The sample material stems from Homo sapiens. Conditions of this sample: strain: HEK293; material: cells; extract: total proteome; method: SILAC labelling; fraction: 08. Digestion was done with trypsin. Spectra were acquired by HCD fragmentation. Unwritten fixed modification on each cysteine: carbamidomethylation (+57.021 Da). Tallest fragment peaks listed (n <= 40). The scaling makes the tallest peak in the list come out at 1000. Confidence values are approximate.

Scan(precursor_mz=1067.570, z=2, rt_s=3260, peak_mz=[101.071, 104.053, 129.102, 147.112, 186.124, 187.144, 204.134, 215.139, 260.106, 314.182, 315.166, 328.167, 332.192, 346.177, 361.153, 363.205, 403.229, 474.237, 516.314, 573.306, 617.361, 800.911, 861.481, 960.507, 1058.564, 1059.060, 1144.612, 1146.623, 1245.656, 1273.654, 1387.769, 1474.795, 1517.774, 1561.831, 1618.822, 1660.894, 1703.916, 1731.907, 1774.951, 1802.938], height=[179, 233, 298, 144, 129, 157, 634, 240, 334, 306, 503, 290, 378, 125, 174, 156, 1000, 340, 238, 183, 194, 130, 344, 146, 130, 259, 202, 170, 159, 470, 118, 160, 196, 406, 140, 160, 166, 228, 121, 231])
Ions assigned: 147.112 y1 | 204.134 y2 | 332.192 y3 | 403.229 y4 | 516.314 y5 | 617.361 y6 | 861.481 y8 | 1146.623 y10 | 1387.769 y12 | 1474.795 y13 | 1561.831 y14 | 1660.894 y15 | 960.507 y17^2 | 215.139 b2 | 346.177 b3 | 474.237 b4 | 573.306 b5 | 1144.612 b10 | 1273.654 b11 | 1517.774 b13 | 1618.822 b14 | 1731.907 b15 | 1802.938 b16 | 129.102 y1-18 | 186.124 y2-18 | 314.182 y3-18 | 315.166 y3-17 | 328.167 b3-18 | 800.911 b14-18^2 | 187.144 a2 | 1245.656 a11 | 1703.916 a15 | 1774.951 a16 | 1058.564 prec-18^2 | 1059.060 prec-17^2 | 260.106 internal-MQ | 361.153 internal-TMQ | 101.071 imm(Q) | 104.053 imm(M)
Proposed sequence: LTMQVSSLQREPFTIAQGK
Certainty: 99%
Backbone bonds with an ion: 15 of 18
Protein: Protein DEK (DEK, P35659)
Protein positions: 66-84
Protein's organism: Homo sapiens
Precursor neutral mass: 2133.125 Da
Order taken from the database: L1-T2, L8-Q9, P12-F13